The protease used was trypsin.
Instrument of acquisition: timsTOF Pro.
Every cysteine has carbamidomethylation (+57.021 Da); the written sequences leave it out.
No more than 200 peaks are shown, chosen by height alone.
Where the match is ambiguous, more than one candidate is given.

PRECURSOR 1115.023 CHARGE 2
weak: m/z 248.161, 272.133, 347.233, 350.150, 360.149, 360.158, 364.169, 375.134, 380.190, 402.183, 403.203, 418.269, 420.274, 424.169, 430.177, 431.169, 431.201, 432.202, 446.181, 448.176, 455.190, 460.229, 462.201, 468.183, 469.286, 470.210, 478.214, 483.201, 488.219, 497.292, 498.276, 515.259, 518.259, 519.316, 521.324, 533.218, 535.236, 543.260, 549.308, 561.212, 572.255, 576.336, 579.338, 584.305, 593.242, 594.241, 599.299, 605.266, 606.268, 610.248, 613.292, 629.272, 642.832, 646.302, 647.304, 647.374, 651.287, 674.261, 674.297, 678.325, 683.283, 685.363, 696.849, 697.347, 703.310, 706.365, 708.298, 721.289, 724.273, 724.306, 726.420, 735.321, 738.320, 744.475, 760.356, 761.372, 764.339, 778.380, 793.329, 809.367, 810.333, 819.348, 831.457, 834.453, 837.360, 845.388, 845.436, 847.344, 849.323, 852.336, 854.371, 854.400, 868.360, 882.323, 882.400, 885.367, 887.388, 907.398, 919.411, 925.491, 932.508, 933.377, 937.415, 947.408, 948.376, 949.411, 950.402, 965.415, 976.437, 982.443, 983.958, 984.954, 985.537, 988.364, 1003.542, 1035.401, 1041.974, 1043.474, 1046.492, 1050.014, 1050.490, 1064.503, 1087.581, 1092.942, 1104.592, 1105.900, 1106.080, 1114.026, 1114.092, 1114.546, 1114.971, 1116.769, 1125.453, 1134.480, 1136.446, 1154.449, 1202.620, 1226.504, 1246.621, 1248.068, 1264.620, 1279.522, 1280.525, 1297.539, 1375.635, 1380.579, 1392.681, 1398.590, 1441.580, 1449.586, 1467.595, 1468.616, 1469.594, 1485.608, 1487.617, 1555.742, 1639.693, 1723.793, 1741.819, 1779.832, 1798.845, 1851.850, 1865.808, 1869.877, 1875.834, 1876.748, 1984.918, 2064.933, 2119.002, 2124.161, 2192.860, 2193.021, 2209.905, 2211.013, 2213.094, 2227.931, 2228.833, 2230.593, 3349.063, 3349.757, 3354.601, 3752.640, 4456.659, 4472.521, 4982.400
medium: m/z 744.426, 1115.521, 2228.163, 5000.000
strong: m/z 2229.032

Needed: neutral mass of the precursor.
2228.031 Da. Working: subtract the proton mass 1.00728 from the m/z, then multiply by 2.

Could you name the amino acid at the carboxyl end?
That is lysine (K).

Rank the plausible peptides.
1. MIDAGWYQCTATSPAGTAVTK: 99%

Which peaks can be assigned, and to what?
{"248.161": "y2", "347.233": "y3", "418.269": "y4", "519.316": "y5", "576.336": "y6", "647.374": "y7", "744.426": "y8", "831.457": "y9", "932.508": "y10", "1003.542": "y11", "1104.592": "y12", "1264.620": "y13", "1392.681": "y14", "696.849": "y14++", "1555.742": "y15", "778.380": "y15++", "1741.819": "y16", "1798.845": "y17", "1869.877": "y18", "1984.918": "y19", "360.158": "b3", "431.201": "b4", "488.219": "b5", "674.297": "b6", "837.360": "b7", "965.415": "b8", "1125.453": "b9", "1226.504": "b10", "1297.539": "b11", "1398.590": "b12", "1485.608": "b13", "726.420": "y8-H2O", "985.537": "y11-H2O", "1246.621": "y13-H2O", "1851.850": "y18-H2O", "983.958": "y19-H2O++", "470.210": "b5-H2O", "819.348": "b7-H2O", "947.408": "b8-H2O", "1279.522": "b11-H2O", "1380.579": "b12-H2O", "1467.595": "b13-H2O", "1865.808": "b18-NH3", "2064.933": "b20-H2O", "403.203": "a4", "646.302": "a6", "809.367": "a7", "2229.032": "parent", "432.202": "b4 iso1", "647.304": "a6 iso1", "697.347": "y14++ iso1", "1280.525": "b11-H2O iso1"}

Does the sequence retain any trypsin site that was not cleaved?
None present.

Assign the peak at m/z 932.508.
The ion at m/z 932.508 is y10, corresponding to the last 10 residues (TSPAGTAVTK), charge 1+.

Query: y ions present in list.
y2, y3, y4, y5, y6, y7, y8, y9, y10, y11, y12, y13, y14, y15, y16, y17, y18 and y19.

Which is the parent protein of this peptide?
Ig-like domain-containing protein (EDS130_LOCUS8354, A0A813XN90, Adineta ricciae), residues 2302 to 2322; number of other genes with the same peptide: 2.